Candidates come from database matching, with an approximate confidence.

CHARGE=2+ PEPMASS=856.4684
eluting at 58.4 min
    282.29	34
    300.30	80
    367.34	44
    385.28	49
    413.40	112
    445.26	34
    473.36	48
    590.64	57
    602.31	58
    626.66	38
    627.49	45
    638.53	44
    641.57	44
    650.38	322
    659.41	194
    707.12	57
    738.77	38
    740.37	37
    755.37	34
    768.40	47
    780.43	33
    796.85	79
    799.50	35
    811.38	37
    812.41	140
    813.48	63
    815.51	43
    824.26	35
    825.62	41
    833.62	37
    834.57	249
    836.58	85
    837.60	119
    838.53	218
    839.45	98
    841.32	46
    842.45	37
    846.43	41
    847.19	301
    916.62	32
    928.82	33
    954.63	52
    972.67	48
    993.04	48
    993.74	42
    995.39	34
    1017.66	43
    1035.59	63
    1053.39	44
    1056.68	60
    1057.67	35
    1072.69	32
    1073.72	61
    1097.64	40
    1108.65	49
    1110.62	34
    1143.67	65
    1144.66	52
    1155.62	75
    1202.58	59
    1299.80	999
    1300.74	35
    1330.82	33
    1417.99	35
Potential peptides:
1) EVAIPETITVGELANR, almost certain
Chemical formula: C74H126N20O26
Monoisotopic mass: 1710.9152 Da
Bonds covered: 7 of 15
Protein's organism: Acidithiobacillus caldus
Observed mass: 1710.922 Da
Peak assignments: b3-H2O 282.29; b3 300.30; a4 385.28; b4 413.40; y4 473.36; y12++ 650.38; y6 659.41; y13++ 707.12; b8-NH3 836.58; precursor-H2O++ 847.19; y9 972.67; b10-H2O 1035.59; y10-NH3 1056.68; y10-NH3 M+1 1057.67; y10 1073.72; b11 1110.62; y12 1299.80; y12 M+1 1300.74

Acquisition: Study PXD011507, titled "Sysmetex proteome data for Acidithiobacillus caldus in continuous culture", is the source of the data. The specimen is from Acidithiobacillus caldus. Digestion: trypsin. The fragmentation method was CID, and the measurements were made on LTQ Orbitrap Elite. MS2 resolution: low (0.5 m/z tolerance).